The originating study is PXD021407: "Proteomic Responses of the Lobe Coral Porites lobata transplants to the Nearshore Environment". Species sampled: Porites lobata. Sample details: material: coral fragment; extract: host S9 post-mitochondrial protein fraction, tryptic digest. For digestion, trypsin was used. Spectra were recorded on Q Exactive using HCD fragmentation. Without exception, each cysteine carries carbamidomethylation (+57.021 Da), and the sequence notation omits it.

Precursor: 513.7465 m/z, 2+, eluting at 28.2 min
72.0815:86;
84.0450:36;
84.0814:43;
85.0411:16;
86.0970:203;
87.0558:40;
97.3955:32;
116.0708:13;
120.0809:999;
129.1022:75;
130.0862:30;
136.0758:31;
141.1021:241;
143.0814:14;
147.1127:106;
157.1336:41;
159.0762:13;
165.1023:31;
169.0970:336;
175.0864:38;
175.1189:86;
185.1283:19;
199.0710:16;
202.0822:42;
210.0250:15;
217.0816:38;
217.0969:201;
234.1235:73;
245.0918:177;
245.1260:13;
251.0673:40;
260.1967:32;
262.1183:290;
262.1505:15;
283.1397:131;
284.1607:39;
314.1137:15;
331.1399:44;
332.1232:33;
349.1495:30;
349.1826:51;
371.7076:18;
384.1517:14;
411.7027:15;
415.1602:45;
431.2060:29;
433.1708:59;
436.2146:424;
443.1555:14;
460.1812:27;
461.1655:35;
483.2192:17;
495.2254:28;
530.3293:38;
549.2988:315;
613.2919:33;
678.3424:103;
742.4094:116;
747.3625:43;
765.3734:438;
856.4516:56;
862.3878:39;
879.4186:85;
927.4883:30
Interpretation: FNSEISSSR
ID confidence: 99%
Matched intensity: 64%; Bonds covered: 8 of 8; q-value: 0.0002; Protein's organism: Porites lobata; Measured neutral mass: 1025.478 Da
Fragment annotation: 120.08 F immonium | 765.37 y7 | 436.21 y4 | 549.30 y5 | 262.12 b2 | 86.10 L/I immonium | 245.09 b2-NH3 | 678.34 y6 | 175.12 y1 | 879.42 y8 | 234.12 a2 | 349.18 y3 | 331.14 b3-H2O | 747.36 y7-H2O | 202.08 internal-NS | 87.06 N immonium | 862.39 y8-NH3 | 217.08 internal-SE | 84.05 E-H2O immonium | 461.17 b4-NH3 | 332.12 b3-NH3 | 349.15 b3 | 431.21 y8-H2O 2+ | 460.18 b4-H2O | 199.07 internal-SE-H2O | 262.15 y2 | 245.13 y2-NH3